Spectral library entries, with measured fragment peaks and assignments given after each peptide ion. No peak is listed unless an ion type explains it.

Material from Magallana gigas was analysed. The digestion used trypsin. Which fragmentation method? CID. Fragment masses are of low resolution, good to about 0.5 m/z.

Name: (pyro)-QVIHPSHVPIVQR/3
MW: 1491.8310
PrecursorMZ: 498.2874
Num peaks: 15
356.42 9 y6++
391.93 34 b7++
402.33 24 y3
441.40 86 b8++
461.33 17 b4
489.75 40 b9++
515.22 15 y4
516.93 33 y9++
585.44 7 y10++
612.42 100 y5
613.44 26 y5 isotope
782.41 37 b7
783.47 12 b7 isotope
881.50 35 b8
882.51 14 b8 isotope
Certainty: 85%

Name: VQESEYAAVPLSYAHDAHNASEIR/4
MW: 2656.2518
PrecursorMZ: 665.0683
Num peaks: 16
228.14 4 b2
357.29 3 b3
561.22 47 y15+++
695.89 9 y19+++
736.02 8 y13++
767.83 11 y21+++
807.31 4 b7
841.10 100 y15++
860.44 3 b8-H2O
878.33 12 b8
879.32 4 b8 isotope
890.66 8 y16++
926.19 12 y17++
961.64 7 y18++
977.43 5 b9
978.38 3 b9 isotope
Certainty: 99%